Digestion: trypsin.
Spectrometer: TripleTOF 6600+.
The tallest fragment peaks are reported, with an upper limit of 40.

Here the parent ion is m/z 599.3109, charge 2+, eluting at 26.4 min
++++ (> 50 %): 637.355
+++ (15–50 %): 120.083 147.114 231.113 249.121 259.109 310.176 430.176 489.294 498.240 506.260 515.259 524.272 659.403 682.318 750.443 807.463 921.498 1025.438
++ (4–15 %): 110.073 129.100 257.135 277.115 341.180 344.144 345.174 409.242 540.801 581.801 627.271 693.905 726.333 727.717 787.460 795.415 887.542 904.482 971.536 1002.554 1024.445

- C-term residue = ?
  That is lysine (K).

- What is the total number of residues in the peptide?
  10 residues long.

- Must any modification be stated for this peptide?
  None to report.

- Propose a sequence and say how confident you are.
  EFNGLLDVYK
Estimated confidence: 99%

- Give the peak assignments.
  120.083 Imm-F | 147.114 y_1 | 249.121 a_2 | 259.109 b_2-H2O | 277.115 b_2 | 310.176 y_2 | 409.242 y_3 | 430.176 b_4-H2O | 506.260 y_4-H2O | 524.272 y_4 | 637.355 y_5 | 750.443 y_6 | 807.463 y_7 | 904.482 y_8-NH3 | 921.498 y_8

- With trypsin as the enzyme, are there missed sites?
  It has none.

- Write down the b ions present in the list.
  b2.

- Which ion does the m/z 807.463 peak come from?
  m/z 807.463 is y_7: the last 7 residues (GLLDVYK), charge 1+.